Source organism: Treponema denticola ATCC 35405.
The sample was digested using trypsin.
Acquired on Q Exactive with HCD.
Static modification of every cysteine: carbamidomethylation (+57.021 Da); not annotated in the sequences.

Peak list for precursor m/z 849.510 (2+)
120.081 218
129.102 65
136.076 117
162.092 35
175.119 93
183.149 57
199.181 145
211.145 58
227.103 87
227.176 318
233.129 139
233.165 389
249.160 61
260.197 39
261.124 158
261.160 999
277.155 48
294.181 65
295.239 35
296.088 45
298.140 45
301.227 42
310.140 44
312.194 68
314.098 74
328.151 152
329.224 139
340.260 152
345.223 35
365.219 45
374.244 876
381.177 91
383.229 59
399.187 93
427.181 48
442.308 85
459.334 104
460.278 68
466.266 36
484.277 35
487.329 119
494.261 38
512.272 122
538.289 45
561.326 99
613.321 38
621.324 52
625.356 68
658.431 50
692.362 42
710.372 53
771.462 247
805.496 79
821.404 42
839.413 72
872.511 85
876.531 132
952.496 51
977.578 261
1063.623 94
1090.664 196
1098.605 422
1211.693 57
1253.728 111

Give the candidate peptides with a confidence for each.
FLLLIPETPLTAELK - 99%

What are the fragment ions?
imm. F 120.081
y1-18 129.102
internal IP-28 183.149
internal LL-28 199.181
internal IP 211.145
internal PE 227.103
internal LL 227.176
a2 233.165
y2 260.197
b2 261.160
internal TPL-18 294.181
internal PET-18 310.140
internal TPL 312.194
internal PET 328.151
internal LLL 340.260
b3 374.244
internal PLTA 383.229
a4 459.334
y4 460.278
b4 487.329
internal PLTAE 512.272
internal PETPL 538.289
y5 561.326
internal PLTAEL 625.356
y7 771.462
y8 872.511
y10 1098.605
y11 1211.693

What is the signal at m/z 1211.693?
m/z 1211.693 is due to y11, that is, the last 11 residues (IPETPLTAELK), charge 1+.